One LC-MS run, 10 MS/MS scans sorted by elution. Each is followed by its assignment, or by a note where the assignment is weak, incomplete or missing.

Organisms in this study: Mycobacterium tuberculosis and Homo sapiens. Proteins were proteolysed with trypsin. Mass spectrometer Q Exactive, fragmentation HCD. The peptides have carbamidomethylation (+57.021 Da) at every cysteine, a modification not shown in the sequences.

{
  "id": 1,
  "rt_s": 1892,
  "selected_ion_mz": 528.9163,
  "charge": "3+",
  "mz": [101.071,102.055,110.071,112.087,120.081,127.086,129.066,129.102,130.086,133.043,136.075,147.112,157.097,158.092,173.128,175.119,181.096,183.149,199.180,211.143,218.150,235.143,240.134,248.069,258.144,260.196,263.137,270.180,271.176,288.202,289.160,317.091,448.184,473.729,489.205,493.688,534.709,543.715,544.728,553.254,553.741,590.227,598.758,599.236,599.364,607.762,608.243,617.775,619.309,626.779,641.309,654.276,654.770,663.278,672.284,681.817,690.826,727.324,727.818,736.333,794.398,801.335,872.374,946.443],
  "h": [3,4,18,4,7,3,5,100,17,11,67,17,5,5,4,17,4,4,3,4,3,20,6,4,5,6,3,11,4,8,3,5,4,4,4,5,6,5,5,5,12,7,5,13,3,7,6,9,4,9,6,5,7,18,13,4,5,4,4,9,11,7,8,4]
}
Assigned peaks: y1 = 147.11, y9²⁺ = 607.76, y10²⁺ = 672.28, y11²⁺ = 736.33, b7²⁺ = 493.69, b9²⁺ = 598.76, y1-H2O = 129.10, y1-NH3 = 130.09, y2-H2O = 258.14, y10-H2O²⁺ = 663.28, y11-H2O²⁺ = 727.32, y11-NH3²⁺ = 727.82, imm(E) = 102.06, imm(C(cam)) = 133.04
Top hit: LKECCEKPLLEK + a calcium ion in place of two protons (+37.947 Da) (site open)
Reliability: 90%
Other possibilities: none
From protein: Albumin (ALB, P02768); Organism: Homo sapiens

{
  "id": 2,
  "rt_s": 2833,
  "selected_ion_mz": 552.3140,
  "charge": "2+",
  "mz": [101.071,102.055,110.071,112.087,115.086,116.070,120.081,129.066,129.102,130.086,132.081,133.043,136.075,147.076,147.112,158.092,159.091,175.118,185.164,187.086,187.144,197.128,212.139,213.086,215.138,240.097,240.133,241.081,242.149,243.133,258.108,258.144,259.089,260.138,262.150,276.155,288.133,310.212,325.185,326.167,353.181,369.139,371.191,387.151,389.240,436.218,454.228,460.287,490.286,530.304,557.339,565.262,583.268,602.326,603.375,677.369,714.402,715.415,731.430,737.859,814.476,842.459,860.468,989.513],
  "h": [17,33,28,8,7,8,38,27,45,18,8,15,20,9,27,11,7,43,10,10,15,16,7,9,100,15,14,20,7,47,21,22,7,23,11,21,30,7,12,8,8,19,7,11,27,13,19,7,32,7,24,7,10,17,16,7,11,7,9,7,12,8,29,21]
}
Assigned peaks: y1 = 175.12, b2 = 215.14, b7 = 814.48, y1-NH3 = 158.09, b2-H2O = 197.13, a2 = 187.14, imm(R-NH3) = 112.09, imm(W) = 159.09
Top hit: TLWTAKLDR
Reliability: 30%
Other possibilities: none

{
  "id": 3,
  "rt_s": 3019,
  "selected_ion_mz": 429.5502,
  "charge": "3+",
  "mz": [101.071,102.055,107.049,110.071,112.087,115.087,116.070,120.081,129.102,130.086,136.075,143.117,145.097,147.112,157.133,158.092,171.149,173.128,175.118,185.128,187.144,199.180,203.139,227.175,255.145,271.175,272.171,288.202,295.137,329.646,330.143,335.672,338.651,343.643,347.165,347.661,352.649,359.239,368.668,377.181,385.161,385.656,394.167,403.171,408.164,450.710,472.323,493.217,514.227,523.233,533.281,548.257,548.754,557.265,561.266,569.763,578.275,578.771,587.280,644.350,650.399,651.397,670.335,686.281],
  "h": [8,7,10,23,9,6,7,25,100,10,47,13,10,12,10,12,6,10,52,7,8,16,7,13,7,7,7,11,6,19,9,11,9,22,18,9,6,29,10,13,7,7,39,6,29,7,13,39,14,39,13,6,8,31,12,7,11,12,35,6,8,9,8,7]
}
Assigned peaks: y1 = 175.12, y2 = 288.20, y3 = 359.24, y4 = 472.32, y8²⁺ = 523.23, y9²⁺ = 587.28, b5 = 686.28, b5²⁺ = 343.64, b6²⁺ = 408.16, y1-NH3 = 158.09, y2-NH3 = 271.18, y8-H2O²⁺ = 514.23, y9-H2O²⁺ = 578.28, y9-NH3²⁺ = 578.77, b9-NH3²⁺ = 548.26, imm(E) = 102.06, imm(R-NH3) = 112.09, imm(Y) = 136.08, b9-NH3²⁺ iso1 = 548.75
Top hit: LKYENELALR, carrying a calcium ion in place of two protons (+37.947 Da) at an undetermined site
Reliability: 90%
Other possibilities: none

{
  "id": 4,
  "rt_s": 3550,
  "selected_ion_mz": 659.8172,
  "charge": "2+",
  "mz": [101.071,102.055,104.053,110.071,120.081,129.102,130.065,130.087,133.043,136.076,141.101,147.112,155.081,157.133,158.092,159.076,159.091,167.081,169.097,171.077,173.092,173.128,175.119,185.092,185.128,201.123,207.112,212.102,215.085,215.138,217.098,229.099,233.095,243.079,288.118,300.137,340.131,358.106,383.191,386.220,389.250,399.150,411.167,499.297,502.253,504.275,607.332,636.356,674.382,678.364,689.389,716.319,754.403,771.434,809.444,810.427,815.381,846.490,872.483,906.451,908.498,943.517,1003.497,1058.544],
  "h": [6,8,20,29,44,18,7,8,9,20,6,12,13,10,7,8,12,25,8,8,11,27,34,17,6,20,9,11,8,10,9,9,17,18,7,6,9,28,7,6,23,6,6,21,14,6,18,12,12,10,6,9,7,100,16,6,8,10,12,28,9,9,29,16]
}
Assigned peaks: y1 = 175.12, y3 = 389.25, y4 = 504.28, y6 = 674.38, y7 = 771.43, y7²⁺ = 386.22, y8 = 872.48, y9 = 943.52, y10 = 1058.54, y1-NH3 = 158.09, y7-NH3 = 754.40, b2-H2O = 243.08, b3-H2O = 358.11, a1 = 102.06, a2 = 233.10, DAT internal = 288.12, PGID internal = 383.19, imm(M) = 104.05
Top hit: EMDATPGIDLTR
Reliability: 99%
Other possibilities: none
Formula: C54H91N15O21S; Precursor error: -2.7 ppm; Backbone bonds with an ion: 8 of 11; From protein: Keratin, type I cytoskeletal 13 (KRT13, P13646); Organism: Homo sapiens; Residues whose order the peaks leave open: E1-M2, G7-I8, L10-T11

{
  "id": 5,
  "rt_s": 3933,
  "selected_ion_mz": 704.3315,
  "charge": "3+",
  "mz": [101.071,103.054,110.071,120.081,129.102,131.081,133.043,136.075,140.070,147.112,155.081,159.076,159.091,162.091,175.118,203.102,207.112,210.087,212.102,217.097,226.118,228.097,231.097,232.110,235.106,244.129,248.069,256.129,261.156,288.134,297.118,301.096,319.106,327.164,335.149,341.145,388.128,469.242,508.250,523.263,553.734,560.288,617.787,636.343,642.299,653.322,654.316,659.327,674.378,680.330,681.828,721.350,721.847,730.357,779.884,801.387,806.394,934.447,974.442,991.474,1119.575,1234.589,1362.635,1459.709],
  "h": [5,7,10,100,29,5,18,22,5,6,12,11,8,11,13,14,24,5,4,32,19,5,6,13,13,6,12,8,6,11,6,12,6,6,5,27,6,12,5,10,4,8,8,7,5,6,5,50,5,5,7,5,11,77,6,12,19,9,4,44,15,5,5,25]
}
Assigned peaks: y1 = 175.12, y2 = 335.15, y5 = 659.33, y6 = 806.39, y7 = 934.45, y8 = 991.47, y9 = 1119.58, y9²⁺ = 560.29, y10 = 1234.59, y11²⁺ = 653.32, y12²⁺ = 681.83, y13 = 1459.71, y13²⁺ = 730.36, y14²⁺ = 779.88, b2 = 235.11, y5-NH3 = 642.30, y8-NH3 = 974.44, y13-H2O²⁺ = 721.35, y13-NH3²⁺ = 721.85, b2-H2O = 217.10, b3-H2O = 288.13, a2 = 207.11, SA-CO internal = 131.08, PG internal = 155.08, SA internal = 159.08, PN internal = 212.10, PGA internal = 226.12, DK internal = 244.13, SC internal = 248.07, ASC-H2O internal = 301.10, ASC internal = 319.11, PGAD internal = 341.15, PGADK internal = 469.24, imm(Q) = 101.07, imm(F) = 120.08, imm(C(cam)) = 133.04
Top hit: FSASCVPGADKGQFPNLCR
Reliability: 99%
Other possibilities: none
Formula: C90H139N27O28S2; Precursor error: +0.1 ppm; Backbone bonds with an ion: 13 of 18; From protein: Lactotransferrin (LTF, P02788); Organism: Homo sapiens; Residues whose order the peaks leave open: F1-S2, A3-C5, P15-L17

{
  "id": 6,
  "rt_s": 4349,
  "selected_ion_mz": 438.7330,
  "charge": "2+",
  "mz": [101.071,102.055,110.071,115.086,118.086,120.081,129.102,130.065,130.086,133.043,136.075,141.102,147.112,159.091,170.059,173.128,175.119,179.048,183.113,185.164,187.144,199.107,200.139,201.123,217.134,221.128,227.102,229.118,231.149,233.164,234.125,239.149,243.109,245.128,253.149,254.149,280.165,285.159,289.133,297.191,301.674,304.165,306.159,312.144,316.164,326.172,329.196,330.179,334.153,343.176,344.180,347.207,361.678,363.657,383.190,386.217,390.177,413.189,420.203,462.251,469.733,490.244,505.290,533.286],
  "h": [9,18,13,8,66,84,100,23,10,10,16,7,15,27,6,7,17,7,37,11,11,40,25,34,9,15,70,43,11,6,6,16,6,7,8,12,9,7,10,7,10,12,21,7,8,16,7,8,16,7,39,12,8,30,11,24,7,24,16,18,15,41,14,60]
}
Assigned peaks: y1 = 118.09, y3 = 344.18, b2 = 200.14, b3 = 386.22, b4 = 533.29, y2-H2O = 229.12, y3-H2O = 326.17, b2-NH3 = 183.11, a4 = 505.29, KWF internal = 462.25, imm(E) = 102.06, imm(F) = 120.08, imm(W) = 159.09
Top hit: AKWFPEV
Reliability: 70%
Other possibilities: none

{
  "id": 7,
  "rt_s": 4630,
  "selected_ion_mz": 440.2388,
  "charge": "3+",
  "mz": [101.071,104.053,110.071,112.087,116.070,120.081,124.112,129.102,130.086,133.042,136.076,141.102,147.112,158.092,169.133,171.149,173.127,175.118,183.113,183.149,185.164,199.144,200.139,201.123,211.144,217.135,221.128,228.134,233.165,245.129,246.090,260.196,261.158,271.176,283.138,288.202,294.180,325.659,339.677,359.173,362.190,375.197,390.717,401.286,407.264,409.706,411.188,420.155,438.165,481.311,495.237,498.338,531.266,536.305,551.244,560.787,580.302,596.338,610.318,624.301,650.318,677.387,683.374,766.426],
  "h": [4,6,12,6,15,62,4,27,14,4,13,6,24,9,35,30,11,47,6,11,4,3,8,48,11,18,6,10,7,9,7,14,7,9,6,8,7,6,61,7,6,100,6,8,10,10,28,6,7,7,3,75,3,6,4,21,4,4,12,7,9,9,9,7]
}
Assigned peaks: y1 = 175.12, y2 = 288.20, y3 = 401.29, y4 = 498.34, y10²⁺ = 560.79, y11²⁺ = 610.32, b2 = 199.14, y1-NH3 = 158.09, y2-NH3 = 271.18, y4-NH3 = 481.31, y5-NH3 = 596.34, y9-H2O²⁺ = 495.24, a2 = 171.15, GGI internal = 228.13, imm(R-NH3) = 112.09
Top hit: VVLEGGIDPILR and a calcium ion in place of two protons (+37.947 Da), position not fixed by the fragments
Reliability: 90%
Other possibilities: none
From protein: Myeloperoxidase (MPO, P05164); Organism: Homo sapiens

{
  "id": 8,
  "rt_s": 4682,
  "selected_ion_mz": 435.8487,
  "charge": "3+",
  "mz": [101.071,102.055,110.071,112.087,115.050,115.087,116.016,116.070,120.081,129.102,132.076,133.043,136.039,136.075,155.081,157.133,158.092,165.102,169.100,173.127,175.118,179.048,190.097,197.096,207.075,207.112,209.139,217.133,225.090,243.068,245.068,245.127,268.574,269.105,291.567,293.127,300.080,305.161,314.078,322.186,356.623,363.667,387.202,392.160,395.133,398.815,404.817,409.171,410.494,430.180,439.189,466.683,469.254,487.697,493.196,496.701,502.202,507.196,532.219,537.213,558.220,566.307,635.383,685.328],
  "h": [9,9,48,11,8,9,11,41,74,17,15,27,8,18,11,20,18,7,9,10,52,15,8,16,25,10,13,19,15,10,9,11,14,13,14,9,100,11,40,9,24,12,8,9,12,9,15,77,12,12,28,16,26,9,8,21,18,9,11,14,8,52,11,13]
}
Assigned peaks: y1 = 175.12, y2 = 322.19, y3 = 469.25, y4 = 566.31, y7²⁺ = 496.70, y8²⁺ = 532.22, y1-NH3 = 158.09, y2-NH3 = 305.16, y7-H2O²⁺ = 487.70, imm(Q) = 101.07, imm(R-NH3) = 112.09, imm(F) = 120.08, imm(C(cam)) = 133.04
Top hit: NQADCIPFFR, carrying a calcium ion in place of two protons (+37.947 Da) at an undetermined site
Reliability: 90%
Other possibilities: none
From protein: Myeloperoxidase (MPO, P05164); Organism: Homo sapiens

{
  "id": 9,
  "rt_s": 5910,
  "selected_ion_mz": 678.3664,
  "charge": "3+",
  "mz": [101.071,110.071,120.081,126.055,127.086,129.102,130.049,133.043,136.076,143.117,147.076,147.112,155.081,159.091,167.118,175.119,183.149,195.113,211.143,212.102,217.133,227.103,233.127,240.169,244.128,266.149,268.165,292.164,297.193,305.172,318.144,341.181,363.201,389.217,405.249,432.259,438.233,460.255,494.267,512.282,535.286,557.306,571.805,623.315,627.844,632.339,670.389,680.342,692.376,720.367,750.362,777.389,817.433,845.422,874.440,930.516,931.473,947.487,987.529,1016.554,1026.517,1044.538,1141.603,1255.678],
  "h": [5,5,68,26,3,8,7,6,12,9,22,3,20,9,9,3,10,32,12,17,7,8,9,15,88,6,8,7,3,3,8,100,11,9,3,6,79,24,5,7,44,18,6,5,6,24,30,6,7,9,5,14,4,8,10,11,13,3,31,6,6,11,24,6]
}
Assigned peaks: y1 = 147.08, y2 = 244.13, y3 = 341.18, y4 = 438.23, y5 = 535.29, y6 = 632.34, b2 = 211.14, b4 = 405.25, b7 = 670.39, b10 = 987.53, b12 = 1141.60, y1-NH3 = 130.05, y2-NH3 = 227.10, a2 = 183.15, GP-CO internal = 127.09, GP internal = 155.08, PP-CO internal = 167.12, PP internal = 195.11, GPG internal = 212.10, PPA internal = 266.15, PGI internal = 268.17, PPP internal = 292.16, PYG internal = 318.14, PPPA internal = 363.20, PPPP internal = 389.22, PPPPA internal = 460.26, PGIFP internal = 512.28, PPPPPA internal = 557.31, PPPAPY internal = 623.32, imm(Q) = 101.07, imm(F) = 120.08, imm(Y) = 136.08
Top hit: IPPPPPAPYGPGIFPPPPPQ
Reliability: 99%
Other possibilities: none
Formula: C102H145N21O23; Precursor error: -2.4 ppm; Backbone bonds with an ion: 11 of 19; From protein: Submaxillary gland androgen-regulated protein 3B (SMR3B, P02814); Organism: Homo sapiens; Residues whose order the peaks leave open: I1-P2, P5-A7, P8-G10, P11-G12, I13-F14

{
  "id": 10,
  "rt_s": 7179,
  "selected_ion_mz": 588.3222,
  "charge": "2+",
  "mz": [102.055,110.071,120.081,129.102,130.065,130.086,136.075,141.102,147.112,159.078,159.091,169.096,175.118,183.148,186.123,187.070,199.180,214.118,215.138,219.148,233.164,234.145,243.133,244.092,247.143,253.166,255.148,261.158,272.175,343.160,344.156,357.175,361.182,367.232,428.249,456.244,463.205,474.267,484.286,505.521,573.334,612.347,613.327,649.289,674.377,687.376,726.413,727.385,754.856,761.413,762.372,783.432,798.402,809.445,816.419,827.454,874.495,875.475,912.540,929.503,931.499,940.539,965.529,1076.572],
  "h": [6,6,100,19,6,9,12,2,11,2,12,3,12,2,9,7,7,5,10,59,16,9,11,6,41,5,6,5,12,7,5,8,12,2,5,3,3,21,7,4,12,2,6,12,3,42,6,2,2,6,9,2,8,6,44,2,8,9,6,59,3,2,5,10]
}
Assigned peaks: y3 = 361.18, y4 = 474.27, y5 = 573.33, y6 = 687.38, y7 = 816.42, y8 = 929.50, y9 = 1076.57, b2 = 247.14, y2-H2O = 187.07, y3-NH3 = 344.16, y7-H2O = 798.40, a2 = 219.15, NV-CO internal = 186.12, NV internal = 214.12, LE-CO internal = 215.14, FL-CO internal = 233.16, LE internal = 243.13, EN internal = 244.09, FL internal = 261.16, ENV internal = 343.16, LEN internal = 357.18, LENV internal = 456.24, VIRD internal = 484.29, imm(E) = 102.06, imm(F) = 120.08
Top hit: VFLENVIRDA
Reliability: 99%
Other possibilities: none
Formula: C53H86N14O16; Precursor error: -4.1 ppm; Backbone bonds with an ion: 7 of 9; From protein: Histone H4 (H4C1, P62805); Organism: Homo sapiens; Residues whose order the peaks leave open: R8-A10